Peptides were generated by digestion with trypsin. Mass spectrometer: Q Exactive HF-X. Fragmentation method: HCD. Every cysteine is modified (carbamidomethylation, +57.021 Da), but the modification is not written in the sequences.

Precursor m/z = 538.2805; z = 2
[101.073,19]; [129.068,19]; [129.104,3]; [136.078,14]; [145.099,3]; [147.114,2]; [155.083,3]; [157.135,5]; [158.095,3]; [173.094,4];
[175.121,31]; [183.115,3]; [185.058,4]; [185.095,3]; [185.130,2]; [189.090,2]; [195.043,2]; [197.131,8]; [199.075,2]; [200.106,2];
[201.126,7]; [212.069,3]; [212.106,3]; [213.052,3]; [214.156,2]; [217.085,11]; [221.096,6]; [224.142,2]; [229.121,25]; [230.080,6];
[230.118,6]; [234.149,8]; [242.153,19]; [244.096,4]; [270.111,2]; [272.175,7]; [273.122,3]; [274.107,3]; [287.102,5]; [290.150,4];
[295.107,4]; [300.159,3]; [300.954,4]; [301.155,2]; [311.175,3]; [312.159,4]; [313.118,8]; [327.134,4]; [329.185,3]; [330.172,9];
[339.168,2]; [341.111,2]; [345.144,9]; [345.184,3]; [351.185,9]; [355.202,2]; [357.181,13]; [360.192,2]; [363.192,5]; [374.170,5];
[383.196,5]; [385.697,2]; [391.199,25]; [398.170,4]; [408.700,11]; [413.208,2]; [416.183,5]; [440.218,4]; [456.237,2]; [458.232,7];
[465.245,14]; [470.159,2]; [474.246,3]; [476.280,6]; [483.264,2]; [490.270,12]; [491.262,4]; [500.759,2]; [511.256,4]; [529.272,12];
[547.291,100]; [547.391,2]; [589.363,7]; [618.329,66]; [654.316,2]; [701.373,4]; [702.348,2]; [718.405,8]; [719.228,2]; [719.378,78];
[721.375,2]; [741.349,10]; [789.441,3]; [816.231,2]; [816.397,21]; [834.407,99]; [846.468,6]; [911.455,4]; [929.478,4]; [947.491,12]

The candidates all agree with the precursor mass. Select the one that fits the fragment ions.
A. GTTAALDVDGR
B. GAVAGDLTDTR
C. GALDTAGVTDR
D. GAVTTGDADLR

Candidate C, GALDTAGVTDR. The b and y ions that match come to 1 for A, 5 for B, 16 for C and 5 for D.

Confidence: near certain, 99%
What each peak is: 101.073 -> a2; 129.068 -> b2; 145.099 -> internal-TA-CO; 155.083 -> internal-TA-H2O; 157.135 -> internal-AL-CO; 158.095 -> y1-NH3; 173.094 -> internal-TA; 175.121 -> y1; 183.115 -> internal-VT-H2O; 185.130 -> internal-AL; 189.090 -> internal-DT-CO; 199.075 -> internal-DT-H2O; 201.126 -> internal-VT; 212.106 -> internal-TAG-H2O; 214.156 -> a3; 217.085 -> internal-DT; 224.142 -> b3-H2O; 229.121 -> internal-LD; 230.118 -> internal-TAG; 242.153 -> b3; 273.122 -> y2-NH3; 290.150 -> y2; 300.159 -> internal-ALD; 301.155 -> y6-NH3++; 312.159 -> internal-LDT-H2O; 329.185 -> a4; 330.172 -> internal-LDT; 339.168 -> b4-H2O; 345.144 -> internal-DTAG; 351.185 -> y7-H2O++; 357.181 -> b4; 360.192 -> y7++; 374.170 -> y3-NH3; 391.199 -> y3; 408.700 -> y8-H2O++; 440.218 -> b5-H2O; 458.232 -> b5; 465.245 -> y9-H2O++; 474.246 -> y9++; 490.270 -> y4; 500.759 -> y10-H2O++; 511.256 -> b6-H2O; 529.272 -> b6; 547.291 -> y5; 618.329 -> y6; 701.373 -> y7-H2O; 702.348 -> y7-NH3; 719.378 -> y7; 816.397 -> y8-H2O; 834.407 -> y8; 929.478 -> y9-H2O; 947.491 -> y9